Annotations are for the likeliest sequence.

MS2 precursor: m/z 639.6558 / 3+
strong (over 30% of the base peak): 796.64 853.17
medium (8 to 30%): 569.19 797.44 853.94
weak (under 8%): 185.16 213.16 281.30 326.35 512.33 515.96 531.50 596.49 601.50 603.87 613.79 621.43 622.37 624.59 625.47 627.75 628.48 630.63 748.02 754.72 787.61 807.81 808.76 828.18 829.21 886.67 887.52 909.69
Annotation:
- y10++, 596.49
- y14++, 796.64
- y14+++, 531.50
- y15++ +L, 853.17
- y15+++, 569.19
- y16++ +L, 909.69
- b2 +VL, 213.16
- b3 +L, 326.35
Proposed peptides:
1. VLLPSTDSHFLDAMWGK (0.90)
Modifications: none; Chemical formula: C88H133N21O25S; Precursor error: -2.4 ppm; Bonds covered: 4 of 16; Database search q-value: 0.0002

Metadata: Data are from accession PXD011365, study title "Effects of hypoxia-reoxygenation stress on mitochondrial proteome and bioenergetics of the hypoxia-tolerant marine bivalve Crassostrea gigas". Organism of origin: Magallana gigas. Experimental condition: material: gill mitochondria; extract: phosphoprotein-enriched mitochondrial proteins. The protease here was trypsin. The fragment scans are low resolution (about ±0.5 m/z).